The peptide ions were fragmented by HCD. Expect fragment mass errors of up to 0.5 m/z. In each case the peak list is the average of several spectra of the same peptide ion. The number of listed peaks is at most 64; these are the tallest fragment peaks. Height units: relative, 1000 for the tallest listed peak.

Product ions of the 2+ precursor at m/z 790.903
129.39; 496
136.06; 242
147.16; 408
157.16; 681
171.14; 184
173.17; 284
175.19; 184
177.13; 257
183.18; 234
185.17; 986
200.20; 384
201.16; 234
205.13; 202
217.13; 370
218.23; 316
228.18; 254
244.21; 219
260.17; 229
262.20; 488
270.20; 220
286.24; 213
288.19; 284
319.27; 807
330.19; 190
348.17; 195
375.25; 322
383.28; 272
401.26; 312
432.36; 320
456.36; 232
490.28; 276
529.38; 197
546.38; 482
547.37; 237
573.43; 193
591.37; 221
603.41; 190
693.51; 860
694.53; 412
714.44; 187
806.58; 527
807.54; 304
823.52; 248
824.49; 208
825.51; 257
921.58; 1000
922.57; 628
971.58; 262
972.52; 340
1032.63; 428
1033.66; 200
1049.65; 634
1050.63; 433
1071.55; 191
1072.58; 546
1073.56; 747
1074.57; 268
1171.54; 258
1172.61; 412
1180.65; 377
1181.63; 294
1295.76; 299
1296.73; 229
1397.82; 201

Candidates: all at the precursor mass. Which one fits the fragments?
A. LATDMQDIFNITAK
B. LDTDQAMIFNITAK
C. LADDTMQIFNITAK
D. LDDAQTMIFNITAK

Answer: A
Totals of matched b and y ions: 14 for A, 9 for B, 8 for C and 7 for D.

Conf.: near certain
Annotated peaks: y1 (147.16); y2 (218.23); y3 (319.27); y4 (432.36); y5 (546.38); y6 (693.51); y7 (806.58); y8 (921.58); y9 (1049.65); y10 (1180.65); y11 (1295.76); b2 (185.17); b3 (286.24); b4 (401.26); y2-H2O (200.20); y5-NH3 (529.38); b4-H2O (383.28); a2 (157.16); y6 13C (694.53); y7 13C (807.54); y8 13C (922.57); y9 13C (1050.63); y10 13C (1181.63); y11 13C (1296.73)